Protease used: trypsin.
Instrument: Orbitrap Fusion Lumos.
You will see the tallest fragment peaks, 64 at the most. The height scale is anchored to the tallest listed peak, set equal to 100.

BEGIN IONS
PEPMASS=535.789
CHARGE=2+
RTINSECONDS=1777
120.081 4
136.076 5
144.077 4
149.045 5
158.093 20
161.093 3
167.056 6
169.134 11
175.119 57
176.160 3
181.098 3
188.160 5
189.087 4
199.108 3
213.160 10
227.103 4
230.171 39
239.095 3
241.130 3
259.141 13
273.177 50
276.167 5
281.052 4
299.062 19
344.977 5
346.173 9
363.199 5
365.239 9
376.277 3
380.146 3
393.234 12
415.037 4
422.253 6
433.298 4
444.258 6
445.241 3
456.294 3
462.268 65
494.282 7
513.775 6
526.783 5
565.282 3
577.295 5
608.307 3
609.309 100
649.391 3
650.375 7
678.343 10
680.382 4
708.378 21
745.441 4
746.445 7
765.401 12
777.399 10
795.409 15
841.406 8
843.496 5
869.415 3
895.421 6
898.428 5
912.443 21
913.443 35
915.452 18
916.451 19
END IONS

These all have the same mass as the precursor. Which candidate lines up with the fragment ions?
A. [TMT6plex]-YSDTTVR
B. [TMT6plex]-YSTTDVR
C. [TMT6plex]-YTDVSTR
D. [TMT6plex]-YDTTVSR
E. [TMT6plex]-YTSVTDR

Choice C, [TMT6plex]-YTDVSTR. b and y ions matched: 3 for A, 3 for B, 11 for C, 5 for D and 6 for E.

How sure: secure, 99%
Annotation: 136.076: immonium Y, 158.093: y1-NH3, 161.093: internal ST-CO, 175.119: y1, 189.087: internal ST, 230.171: whole tag, 259.141: y2-NH3, 276.167: y2, 346.173: y3-NH3, 363.199: y3, 365.239: a1, 393.234: b1, 444.258: y4-H2O, 445.241: y4-NH3, 462.268: y4, 494.282: b2, 526.783: p-H2O^2, 577.295: y5, 609.309: b3, 678.343: y6, 680.382: a4, 708.378: b4, 777.399: b5-H2O, 795.409: b5